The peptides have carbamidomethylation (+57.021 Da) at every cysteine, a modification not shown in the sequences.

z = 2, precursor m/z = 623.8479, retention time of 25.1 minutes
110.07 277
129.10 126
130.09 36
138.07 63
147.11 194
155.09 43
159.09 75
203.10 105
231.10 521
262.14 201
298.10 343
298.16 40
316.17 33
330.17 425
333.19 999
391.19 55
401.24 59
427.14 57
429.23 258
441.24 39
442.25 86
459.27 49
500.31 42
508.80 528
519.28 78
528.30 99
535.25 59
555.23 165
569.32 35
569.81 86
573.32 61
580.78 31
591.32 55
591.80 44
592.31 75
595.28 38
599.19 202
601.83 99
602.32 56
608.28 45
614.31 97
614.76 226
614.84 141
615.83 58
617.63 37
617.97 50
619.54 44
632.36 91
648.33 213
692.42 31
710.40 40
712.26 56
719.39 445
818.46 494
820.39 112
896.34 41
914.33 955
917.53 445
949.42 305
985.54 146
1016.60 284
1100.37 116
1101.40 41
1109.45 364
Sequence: TEVVVSIKEDK
Confidence in the match: near certain
Elemental formula: C54H95N13O20 | Theoretical neutral mass: 1245.6816 Da | Intensity explained: 44% | Backbone bonds with an ion: 10 of 10 | Order taken from the database: none
Matched peaks:
110.07 277 unassigned
129.10 126 y1-H2O
130.09 36 y1-NH3
138.07 63 unassigned
147.11 194 y1
155.09 43 unassigned
159.09 75 unassigned
203.10 105 a2
231.10 521 b2
262.14 201 y2
298.10 343 unassigned
298.16 40 unassigned
316.17 33 unassigned
330.17 425 b3
333.19 999 unassigned
391.19 55 y3
401.24 59 a4
427.14 57 unassigned
429.23 258 b4
441.24 39 unassigned
442.25 86 unassigned
459.27 49 y8++
500.31 42 a5
508.80 528 y9++
519.28 78 y4
528.30 99 b5
535.25 59 unassigned
555.23 165 unassigned
569.32 35 unassigned
569.81 86 unassigned
573.32 61 y10++
580.78 31 unassigned
591.32 55 unassigned
591.80 44 unassigned
592.31 75 unassigned
595.28 38 unassigned
599.19 202 unassigned
601.83 99 unassigned
602.32 56 unassigned
608.28 45 unassigned
614.31 97 unassigned
614.76 226 unassigned
614.84 141 precursor-H2O++
615.83 58 unassigned
617.63 37 unassigned
617.97 50 unassigned
619.54 44 unassigned
632.36 91 y5
648.33 213 unassigned
692.42 31 unassigned
710.40 40 unassigned
712.26 56 unassigned
719.39 445 y6
818.46 494 y7
820.39 112 unassigned
896.34 41 unassigned
914.33 955 unassigned
917.53 445 y8
949.42 305 unassigned
985.54 146 unassigned
1016.60 284 y9
1100.37 116 unassigned
1101.40 41 unassigned
1109.45 364 unassigned

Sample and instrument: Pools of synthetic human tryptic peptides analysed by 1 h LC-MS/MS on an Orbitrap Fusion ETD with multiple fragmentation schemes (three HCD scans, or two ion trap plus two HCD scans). Fragmentation type: HCD. Material: synthetic peptides.